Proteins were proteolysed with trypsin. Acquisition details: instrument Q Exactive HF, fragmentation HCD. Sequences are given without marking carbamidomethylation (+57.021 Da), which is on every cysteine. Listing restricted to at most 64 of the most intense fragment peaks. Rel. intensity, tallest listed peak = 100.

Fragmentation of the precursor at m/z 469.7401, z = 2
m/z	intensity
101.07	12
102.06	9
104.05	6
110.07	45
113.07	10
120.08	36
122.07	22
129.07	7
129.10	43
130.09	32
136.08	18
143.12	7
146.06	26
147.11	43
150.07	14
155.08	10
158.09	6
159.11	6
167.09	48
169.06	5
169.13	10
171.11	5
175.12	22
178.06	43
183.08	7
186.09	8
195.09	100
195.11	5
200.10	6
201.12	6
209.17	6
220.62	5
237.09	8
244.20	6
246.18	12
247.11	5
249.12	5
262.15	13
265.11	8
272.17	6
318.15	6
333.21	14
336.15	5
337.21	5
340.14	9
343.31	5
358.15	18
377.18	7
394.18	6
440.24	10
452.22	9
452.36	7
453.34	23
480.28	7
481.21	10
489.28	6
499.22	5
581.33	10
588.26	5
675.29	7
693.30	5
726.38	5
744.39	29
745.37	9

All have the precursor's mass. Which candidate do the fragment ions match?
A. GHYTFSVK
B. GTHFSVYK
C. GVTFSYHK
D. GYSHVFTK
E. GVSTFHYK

GHYTFSVK, labeled A.

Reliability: 0.99
Fragment annotation: 195.09 = b2+; 167.09 = a2+; 110.07 = Imm-H; 147.11 = y1+; 129.10 = y1-H2O+; 120.08 = Imm-F; 130.09 = y1-NH3+; 744.39 = y6+; 136.08 = Imm-Y; 358.15 = b3+; 333.21 = y3+; 246.18 = y2+; 581.33 = y5+; 340.14 = b3-H2O+; 675.29 = b6-H2O+; 480.28 = y4+; 318.15 = TFS-H2O internal; 499.22 = YTFS internal; 693.30 = b6+; 249.12 = TF internal; 336.15 = TFS internal; 588.26 = b5-H2O+; 726.38 = y6-H2O+